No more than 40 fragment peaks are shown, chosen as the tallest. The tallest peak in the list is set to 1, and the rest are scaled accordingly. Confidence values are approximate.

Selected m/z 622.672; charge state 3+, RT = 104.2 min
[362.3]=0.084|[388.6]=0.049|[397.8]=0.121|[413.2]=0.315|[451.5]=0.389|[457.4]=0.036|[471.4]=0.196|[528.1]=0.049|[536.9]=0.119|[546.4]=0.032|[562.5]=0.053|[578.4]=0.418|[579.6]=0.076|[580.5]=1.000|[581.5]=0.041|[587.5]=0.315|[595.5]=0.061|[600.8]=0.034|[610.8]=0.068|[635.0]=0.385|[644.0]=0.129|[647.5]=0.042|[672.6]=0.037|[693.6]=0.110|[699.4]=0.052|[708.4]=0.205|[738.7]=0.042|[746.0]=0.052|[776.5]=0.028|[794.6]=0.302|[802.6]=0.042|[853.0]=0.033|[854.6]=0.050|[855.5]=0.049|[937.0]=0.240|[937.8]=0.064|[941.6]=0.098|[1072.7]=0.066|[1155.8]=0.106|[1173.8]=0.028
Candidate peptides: {"(tmtpro)-NVEM(ox)FMTIEK(tmtpro)": 0.70, "(tmtpro)-NVEMFM(ox)TIEK(tmtpro)": 0.25}
The fragments leave the site open.
Protein's organism: Homo sapiens; Neutral mass: 1864.994 Da
Ion assignments (top candidate): 397.8 -> y4^2 or b4^2; 451.5 -> y1; 471.4 -> b5^2; 536.9 -> b6^2 or y6^2; 562.5 -> y2-H2O; 578.4 -> b7-H2O^2; 580.5 -> y2; 581.5 -> y2 iso1; 587.5 -> b7^2; 635.0 -> b8-H2O^2; 644.0 -> b8^2; 647.5 -> b3; 693.6 -> y3; 699.4 -> b9-H2O^2; 708.4 -> b9^2; 776.5 -> b4-H2O; 794.6 -> y4; 941.6 -> b5; 1155.8 -> b7-H2O; 1173.8 -> b7

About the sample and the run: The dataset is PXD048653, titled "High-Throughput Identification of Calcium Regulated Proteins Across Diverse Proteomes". Source organism: Homo sapiens. Sample details: strain: HEK293T; material: cell lysate, soluble fraction after heating; treatment: thermal gradient 42-62 °C (PISA). The protein sample was treated with trypsin for digestion. MS/MS on Orbitrap Eclipse, fragmentation by CID. Fragment masses are of low resolution, good to about 0.5 m/z.